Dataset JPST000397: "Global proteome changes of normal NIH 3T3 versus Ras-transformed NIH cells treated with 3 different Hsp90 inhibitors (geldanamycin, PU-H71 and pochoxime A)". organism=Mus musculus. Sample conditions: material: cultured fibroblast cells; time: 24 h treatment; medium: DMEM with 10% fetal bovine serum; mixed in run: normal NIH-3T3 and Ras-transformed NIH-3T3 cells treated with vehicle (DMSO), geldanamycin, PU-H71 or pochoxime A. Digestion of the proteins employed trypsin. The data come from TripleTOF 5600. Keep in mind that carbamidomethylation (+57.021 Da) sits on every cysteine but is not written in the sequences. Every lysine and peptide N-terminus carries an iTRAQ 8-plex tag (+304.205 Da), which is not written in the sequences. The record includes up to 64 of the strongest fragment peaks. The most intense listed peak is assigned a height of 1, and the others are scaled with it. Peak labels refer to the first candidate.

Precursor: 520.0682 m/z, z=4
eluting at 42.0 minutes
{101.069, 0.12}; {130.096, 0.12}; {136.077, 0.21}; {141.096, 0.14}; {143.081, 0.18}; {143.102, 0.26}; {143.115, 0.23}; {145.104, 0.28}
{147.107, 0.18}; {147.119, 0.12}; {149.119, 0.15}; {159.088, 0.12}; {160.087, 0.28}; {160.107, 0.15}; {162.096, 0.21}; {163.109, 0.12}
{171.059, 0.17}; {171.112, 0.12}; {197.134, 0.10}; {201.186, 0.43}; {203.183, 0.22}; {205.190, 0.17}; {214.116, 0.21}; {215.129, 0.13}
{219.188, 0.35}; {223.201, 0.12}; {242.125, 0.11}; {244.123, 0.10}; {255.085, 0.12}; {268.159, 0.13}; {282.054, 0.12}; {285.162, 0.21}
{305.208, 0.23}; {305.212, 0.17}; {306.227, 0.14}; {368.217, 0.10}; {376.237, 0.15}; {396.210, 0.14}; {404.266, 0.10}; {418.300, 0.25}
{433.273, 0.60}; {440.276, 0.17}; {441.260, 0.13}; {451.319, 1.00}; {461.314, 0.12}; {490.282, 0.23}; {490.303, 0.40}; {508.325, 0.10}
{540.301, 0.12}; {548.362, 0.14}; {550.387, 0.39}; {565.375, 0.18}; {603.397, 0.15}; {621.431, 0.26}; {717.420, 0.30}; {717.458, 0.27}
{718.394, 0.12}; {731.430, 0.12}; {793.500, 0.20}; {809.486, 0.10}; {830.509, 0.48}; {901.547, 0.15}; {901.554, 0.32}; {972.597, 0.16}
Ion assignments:
451.319  y1
550.387  y2
621.431  y3
793.500  y5
433.273  b1
490.303  b2
717.420  b4
830.509  b5
901.547  b6
972.597  b7
305.212  whole tag
Interpretation: QGLNLAAAAAVTAAVK - 0.99
Elemental formula: C78[13C]14H161N25[15N]2O26
Share of listed intensity explained: 31%
Bonds covered: 10 of 15
Source protein: Receptor expression-enhancing protein 3 (Reep3, Q99KK1)
Location: 124-139
Taxon: Mus musculus
Neutral mass: 2076.244 Da
Order taken from the database: L3-N4, A8-V11, T12-A13